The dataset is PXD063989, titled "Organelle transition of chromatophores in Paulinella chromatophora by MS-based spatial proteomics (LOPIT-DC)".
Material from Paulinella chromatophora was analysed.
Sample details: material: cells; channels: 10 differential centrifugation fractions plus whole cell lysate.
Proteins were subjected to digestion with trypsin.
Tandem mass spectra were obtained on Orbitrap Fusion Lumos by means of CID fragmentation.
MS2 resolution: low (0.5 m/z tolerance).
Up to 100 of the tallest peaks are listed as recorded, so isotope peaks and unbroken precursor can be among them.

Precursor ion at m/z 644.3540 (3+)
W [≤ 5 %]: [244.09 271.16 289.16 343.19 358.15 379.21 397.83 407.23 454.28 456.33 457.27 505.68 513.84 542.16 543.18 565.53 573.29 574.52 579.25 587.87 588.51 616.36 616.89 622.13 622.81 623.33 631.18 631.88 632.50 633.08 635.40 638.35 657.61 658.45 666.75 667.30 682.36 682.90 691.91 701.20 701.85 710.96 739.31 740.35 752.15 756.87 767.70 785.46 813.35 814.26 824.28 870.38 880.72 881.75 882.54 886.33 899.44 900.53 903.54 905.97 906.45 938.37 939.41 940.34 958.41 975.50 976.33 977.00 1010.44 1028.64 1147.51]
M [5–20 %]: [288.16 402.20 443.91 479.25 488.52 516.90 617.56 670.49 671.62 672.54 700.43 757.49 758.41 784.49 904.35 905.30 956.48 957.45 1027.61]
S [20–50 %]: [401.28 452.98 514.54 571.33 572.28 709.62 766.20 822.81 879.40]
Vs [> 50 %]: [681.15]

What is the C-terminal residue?
It is arginine (R).

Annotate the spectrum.
288.16 y2 +LR, 401.28 y3 +L, 670.49 y6 +VGL, 784.49 y7 +N, 899.44 y8 +D, 956.48 y9 +G, 1027.61 y10 +A, 587.87 y11²⁺ +M[+15.9949], 456.33 b2 +[+229.1629]-LL, 700.43 b4 +DE, 757.49 b5 +G, 904.35 b6 +M[+15.9949], 452.98 b6²⁺, 975.50 b7 +A, 488.52 b7²⁺, 516.90 b8²⁺ +G, 631.18 b10²⁺ +DN, 709.62 b12²⁺ +VG, 766.20 b13²⁺ +L, 822.81 b14²⁺ +L, 879.40 b15²⁺ +L, 514.54 y10²⁺ or y4, 571.33 y5 or b3, 681.15 y13²⁺ or b11²⁺, 402.20 y3 isotope, 457.27 b2 isotope, 758.41 b5 isotope, 785.46 y7 isotope, 976.33 b7 isotope, 1028.64 y10 isotope

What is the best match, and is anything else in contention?
[+229.1629]-LLDEGM[+15.9949]AGDNVGLLLR
Probability: 0.99

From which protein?
Elongation factor Tu (tufA, B1X4W6), residues 275 to 290 (shared; other genes: 1).

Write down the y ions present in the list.
y2, y3, y6, y7, y8, y9, y10 and y11.

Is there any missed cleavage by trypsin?
Zero missed sites.

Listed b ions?
b2, b4, b5, b6, b7, b8, b10, b12, b13, b14 and b15.